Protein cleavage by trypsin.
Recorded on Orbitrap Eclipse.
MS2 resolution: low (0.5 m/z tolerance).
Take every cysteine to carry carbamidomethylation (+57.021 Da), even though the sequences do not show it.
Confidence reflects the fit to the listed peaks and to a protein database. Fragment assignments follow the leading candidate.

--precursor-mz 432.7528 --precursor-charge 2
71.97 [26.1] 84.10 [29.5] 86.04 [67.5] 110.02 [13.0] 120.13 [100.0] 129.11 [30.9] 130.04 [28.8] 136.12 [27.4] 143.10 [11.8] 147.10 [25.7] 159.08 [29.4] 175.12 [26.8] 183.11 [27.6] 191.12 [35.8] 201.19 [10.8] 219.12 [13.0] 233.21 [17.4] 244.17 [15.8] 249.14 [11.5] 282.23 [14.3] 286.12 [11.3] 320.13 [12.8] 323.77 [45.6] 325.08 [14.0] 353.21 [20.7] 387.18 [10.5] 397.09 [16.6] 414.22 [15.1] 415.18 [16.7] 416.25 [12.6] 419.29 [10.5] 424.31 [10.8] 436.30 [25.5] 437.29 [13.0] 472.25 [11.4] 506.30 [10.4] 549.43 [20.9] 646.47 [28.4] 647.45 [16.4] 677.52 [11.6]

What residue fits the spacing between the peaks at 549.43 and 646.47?
Here the gap is 97.04, a match for proline (P) with its residue mass of 97.05.

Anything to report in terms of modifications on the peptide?
None.

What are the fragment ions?
147.10: y1
436.30: y4
549.43: y5
646.47: y6
323.77: y6++
219.12: b2
129.11: y1-H2O
419.29: y4-NH3
201.19: b2-H2O
191.12: a2
86.04: L/I immonium

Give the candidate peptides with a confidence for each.
FAPLAAFK
Conf.: 0.98
Other candidates: none

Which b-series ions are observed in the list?
b2.

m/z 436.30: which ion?
The ion y4 gives the peak at m/z 436.30; it corresponds to the last 4 residues (AAFK), charge 1+.

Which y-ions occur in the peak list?
y1, y4, y5 and y6.